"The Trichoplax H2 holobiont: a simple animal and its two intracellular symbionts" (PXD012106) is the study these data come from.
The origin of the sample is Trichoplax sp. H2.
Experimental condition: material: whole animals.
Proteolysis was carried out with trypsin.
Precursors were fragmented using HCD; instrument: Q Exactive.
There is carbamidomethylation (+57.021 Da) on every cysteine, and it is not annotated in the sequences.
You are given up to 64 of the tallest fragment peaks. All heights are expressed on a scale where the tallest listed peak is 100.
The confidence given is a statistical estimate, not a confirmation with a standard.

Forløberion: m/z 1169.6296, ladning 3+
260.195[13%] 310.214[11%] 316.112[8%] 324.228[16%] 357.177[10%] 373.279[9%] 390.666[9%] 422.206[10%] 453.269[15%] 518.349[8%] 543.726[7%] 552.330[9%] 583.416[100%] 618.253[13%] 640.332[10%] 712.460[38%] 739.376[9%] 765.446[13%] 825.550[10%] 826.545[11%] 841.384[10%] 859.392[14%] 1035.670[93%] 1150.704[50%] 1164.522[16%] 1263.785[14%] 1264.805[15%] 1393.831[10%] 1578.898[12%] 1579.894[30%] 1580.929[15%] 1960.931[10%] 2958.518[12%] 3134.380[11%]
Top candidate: TLENCIQFGTPVLLENVGEELDPILEPLLLK
P(correct): 90%
PTMs: only the fixed ones
Mass error: +1.1 ppm
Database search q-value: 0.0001
Assignments:
ion	m/z
y2	260.20
PVL internal	310.21
GEE internal	316.11
PIL internal	324.23
LEN internal	357.18
y3	373.28
PILE internal	453.27
y9^2+	518.35
y5	583.42
b5	618.25
y6	712.46
y7	825.55
y7 M+1	826.55
b7-H2O	841.38
b7	859.39
y9	1035.67
y10	1150.70
b10	1164.52
y11	1263.79
y14	1578.90